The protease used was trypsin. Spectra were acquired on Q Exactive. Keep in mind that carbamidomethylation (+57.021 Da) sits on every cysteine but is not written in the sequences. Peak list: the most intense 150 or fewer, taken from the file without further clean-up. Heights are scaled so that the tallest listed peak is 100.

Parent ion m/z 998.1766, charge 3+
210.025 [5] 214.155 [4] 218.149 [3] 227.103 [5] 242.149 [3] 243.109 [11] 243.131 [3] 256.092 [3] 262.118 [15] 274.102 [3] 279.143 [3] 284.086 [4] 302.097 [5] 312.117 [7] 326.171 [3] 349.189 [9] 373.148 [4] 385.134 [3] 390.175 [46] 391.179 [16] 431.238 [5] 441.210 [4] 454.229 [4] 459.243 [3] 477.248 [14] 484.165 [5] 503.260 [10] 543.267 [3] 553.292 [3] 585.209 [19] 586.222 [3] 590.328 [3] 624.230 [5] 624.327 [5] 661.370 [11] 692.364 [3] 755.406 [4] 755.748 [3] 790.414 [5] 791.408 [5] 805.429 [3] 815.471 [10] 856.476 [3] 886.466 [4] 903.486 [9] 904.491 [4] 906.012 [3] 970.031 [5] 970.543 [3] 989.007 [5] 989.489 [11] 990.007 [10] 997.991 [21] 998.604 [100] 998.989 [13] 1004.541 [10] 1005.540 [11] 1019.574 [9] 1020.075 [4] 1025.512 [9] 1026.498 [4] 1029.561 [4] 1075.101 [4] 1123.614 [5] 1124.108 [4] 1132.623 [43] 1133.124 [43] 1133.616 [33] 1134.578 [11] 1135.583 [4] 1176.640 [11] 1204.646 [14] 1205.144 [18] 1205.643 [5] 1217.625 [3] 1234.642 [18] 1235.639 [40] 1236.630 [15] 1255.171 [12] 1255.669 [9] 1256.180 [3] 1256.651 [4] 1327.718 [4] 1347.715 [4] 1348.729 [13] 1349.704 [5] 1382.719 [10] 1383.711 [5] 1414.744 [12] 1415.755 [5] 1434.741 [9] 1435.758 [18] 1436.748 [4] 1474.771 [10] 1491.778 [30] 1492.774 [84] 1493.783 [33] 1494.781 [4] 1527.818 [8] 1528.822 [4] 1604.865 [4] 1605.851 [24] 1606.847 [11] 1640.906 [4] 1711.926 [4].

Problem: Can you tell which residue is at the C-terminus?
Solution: Lysine, i.e. K.

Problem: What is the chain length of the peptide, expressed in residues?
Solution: 28 residues long.

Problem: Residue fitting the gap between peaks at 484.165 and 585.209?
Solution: Measured gap 101.044 versus residue mass 101.048: a match to threonine (T).

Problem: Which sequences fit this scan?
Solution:
  (-17.03)-QAEGDTGSPEVQVALLSANINKLQDHFK - 0.99

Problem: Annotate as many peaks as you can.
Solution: 256.092 = internal-GDT-H2O, 274.102 = internal-GDT, 284.086 = internal-EGD-H2O, 302.097 = internal-EGD, 312.117 = b3, 326.171 = internal-PEV, 431.238 = y3, 454.229 = internal-PEVQ, 484.165 = b5, 553.292 = internal-PEVQV, 585.209 = b6, 624.230 = b7-H2O, 755.406 = y13-H2O++, 856.476 = y15++, 906.012 = y16++, 970.031 = y17++, 1019.574 = y18++, 1020.075 = y18++ 13C, 1029.561 = y8, 1075.101 = y19-H2O++, 1123.614 = y20-H2O++, 1124.108 = y20-H2O++ 13C, 1132.623 = y20++, 1133.124 = y20++ 13C, 1204.646 = y22++, 1205.144 = y22++ 13C, 1205.643 = y22++ 13C2, 1255.171 = y23++, 1255.669 = y23++ 13C, 1256.180 = y23++ 13C2, 1256.651 = y10, 1327.718 = y11, 1414.744 = y12, 1415.755 = y12 13C, 1527.818 = y13, 1528.822 = y13 13C, 1640.906 = y14, 1711.926 = y15
Likely co-fragmented peptide: FNQIGSLTETLEAIQMAK (2+, m/z 997.51): 218.149 = y2, 262.118 = b2, 349.189 = y3, 390.175 = b3, 477.248 = y4, 503.260 = b4, 590.328 = y5, 661.370 = y6, 790.414 = y7, 1004.541 = y9, 1347.715 = y12, 1434.741 = y13